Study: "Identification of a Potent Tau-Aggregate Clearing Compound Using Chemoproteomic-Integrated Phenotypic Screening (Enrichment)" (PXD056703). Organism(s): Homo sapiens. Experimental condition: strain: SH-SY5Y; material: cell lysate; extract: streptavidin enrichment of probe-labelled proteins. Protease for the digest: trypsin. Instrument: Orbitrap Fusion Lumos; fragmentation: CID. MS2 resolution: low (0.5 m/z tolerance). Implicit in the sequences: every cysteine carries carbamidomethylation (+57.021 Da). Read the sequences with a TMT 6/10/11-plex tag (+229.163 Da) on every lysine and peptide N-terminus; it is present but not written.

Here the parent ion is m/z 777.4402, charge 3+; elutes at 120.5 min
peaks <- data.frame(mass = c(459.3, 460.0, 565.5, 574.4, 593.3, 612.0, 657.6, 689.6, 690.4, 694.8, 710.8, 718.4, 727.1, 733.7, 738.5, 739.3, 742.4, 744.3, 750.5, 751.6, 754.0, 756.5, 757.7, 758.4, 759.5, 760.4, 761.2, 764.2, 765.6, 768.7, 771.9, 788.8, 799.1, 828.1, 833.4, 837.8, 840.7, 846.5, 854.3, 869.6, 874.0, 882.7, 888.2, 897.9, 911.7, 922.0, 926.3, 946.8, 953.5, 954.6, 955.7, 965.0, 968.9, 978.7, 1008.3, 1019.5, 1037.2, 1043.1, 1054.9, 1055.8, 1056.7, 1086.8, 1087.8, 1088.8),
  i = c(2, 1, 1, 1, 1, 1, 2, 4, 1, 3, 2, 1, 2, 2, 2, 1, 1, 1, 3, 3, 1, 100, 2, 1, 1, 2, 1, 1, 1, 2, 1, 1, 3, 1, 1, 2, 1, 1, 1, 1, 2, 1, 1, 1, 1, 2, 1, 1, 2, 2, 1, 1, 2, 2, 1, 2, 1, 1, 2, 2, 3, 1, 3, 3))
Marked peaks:
  689.6 y8++
  953.5 b6
Peptide: SYLNMDAIM(ox)EAIKK
Confidence: 75%
Could also be: SYLNM(ox)DAIMEAIKK (prob. 10%)
The fragments leave the site open.
Measured neutral mass: 2329.299 Da